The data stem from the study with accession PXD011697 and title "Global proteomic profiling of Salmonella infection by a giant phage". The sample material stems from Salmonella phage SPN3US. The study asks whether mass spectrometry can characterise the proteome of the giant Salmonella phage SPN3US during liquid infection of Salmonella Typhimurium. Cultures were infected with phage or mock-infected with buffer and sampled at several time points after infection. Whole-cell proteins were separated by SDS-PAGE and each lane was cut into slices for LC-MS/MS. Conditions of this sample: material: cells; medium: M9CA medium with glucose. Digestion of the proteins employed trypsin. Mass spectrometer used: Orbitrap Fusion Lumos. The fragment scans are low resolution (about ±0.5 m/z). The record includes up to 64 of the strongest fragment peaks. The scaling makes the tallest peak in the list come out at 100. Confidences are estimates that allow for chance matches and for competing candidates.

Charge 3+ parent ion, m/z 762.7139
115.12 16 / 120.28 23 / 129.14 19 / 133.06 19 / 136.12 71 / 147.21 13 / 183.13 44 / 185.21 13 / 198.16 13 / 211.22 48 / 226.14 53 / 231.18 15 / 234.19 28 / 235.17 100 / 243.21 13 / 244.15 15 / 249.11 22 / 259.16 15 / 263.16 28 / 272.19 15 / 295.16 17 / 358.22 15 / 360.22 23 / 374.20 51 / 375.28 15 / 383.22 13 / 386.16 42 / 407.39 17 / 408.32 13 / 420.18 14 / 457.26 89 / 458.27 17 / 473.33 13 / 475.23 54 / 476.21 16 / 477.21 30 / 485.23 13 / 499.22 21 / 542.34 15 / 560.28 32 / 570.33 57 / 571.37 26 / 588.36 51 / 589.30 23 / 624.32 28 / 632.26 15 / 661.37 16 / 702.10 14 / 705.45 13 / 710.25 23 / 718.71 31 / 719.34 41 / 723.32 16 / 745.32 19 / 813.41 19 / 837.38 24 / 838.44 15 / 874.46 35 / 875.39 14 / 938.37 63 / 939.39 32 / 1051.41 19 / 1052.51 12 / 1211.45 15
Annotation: 129.14 (y1-H2O); 136.12 (imm. Y); 147.21 (y1); 234.19 (y2); 235.17 (a2); 263.16 (b2); 360.22 (b3); 420.18 (y3); 473.33 (b4); 477.21 (y4); 624.32 (y5); 661.37 (y11-H2O 2+); 705.45 (y6-H2O); 718.71 (y12 2+); 723.32 (y6); 837.38 (y7); 838.44 (y7 isotope); 938.37 (y8); 939.39 (y8 isotope); 1051.41 (y9); 1052.51 (y9 isotope); 1211.45 (y10)
Ranking: {"YVPLYTIPQC(cam)ITNVM(ox)GWSK": "99%"}
Modified residues: carbamidomethylation on C10 and oxidation on M15
Calculated mass: 2285.1224 Da
Error: -1.1 ppm
Share of listed intensity explained: 36%
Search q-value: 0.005
Residues whose order the peaks leave open: Y1-V2, Y5-I7, P8-Q9